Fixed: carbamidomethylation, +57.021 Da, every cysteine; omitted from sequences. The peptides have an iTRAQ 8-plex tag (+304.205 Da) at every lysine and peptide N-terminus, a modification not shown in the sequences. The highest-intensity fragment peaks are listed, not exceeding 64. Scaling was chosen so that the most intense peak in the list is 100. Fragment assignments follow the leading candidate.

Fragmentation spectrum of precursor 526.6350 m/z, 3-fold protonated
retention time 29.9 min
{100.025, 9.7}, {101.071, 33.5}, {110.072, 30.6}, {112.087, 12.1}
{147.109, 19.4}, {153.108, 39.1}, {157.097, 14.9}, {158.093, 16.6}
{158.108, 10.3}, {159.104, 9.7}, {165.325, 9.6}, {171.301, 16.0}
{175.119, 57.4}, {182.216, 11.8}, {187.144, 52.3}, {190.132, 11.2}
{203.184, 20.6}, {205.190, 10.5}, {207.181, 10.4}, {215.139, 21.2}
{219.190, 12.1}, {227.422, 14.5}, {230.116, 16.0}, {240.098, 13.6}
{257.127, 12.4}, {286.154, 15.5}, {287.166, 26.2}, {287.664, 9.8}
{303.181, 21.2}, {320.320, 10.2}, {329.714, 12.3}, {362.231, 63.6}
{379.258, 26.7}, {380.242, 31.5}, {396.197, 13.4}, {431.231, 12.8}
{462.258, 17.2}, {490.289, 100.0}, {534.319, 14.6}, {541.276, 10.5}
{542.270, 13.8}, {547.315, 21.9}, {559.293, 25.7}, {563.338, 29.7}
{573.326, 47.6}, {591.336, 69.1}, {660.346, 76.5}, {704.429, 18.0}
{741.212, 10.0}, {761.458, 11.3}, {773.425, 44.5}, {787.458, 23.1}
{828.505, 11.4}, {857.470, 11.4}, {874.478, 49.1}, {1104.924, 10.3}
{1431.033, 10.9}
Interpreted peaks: 175.119 = y1; 303.181 = y2; 431.231 = y3; 559.293 = y4; 660.346 = y5; 773.425 = y6; 874.478 = y7; 362.231 = b1; 490.289 = b2; 591.336 = b3; 704.429 = b4; 158.093 = y1-NH3; 286.154 = y2-NH3; 542.270 = y4-NH3; 573.326 = b3-H2O; 787.458 = b5-H2O; 563.338 = a3; 187.144 = internal TL-CO; 215.139 = internal TL; 101.071 = immonium Q; 112.087 = immonium R-NH3
Putative peptide: GQTLTLTQQQR, 0.99
Mods: only the fixed ones; Formula: C59[13C]7H116N21[15N]O22; Matched intensity: 59%; Neutral mass: 1576.883 Da; Residues the ladder does not order: none

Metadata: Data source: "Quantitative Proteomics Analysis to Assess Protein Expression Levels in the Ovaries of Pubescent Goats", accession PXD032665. In terms of species, the sample is from Capra hircus. Sample conditions: strain: Anhui white goat; material: ovary; itraq mix: prepubertal and pubertal ovaries. Cleavage enzyme: trypsin. The data come from Q Exactive HF.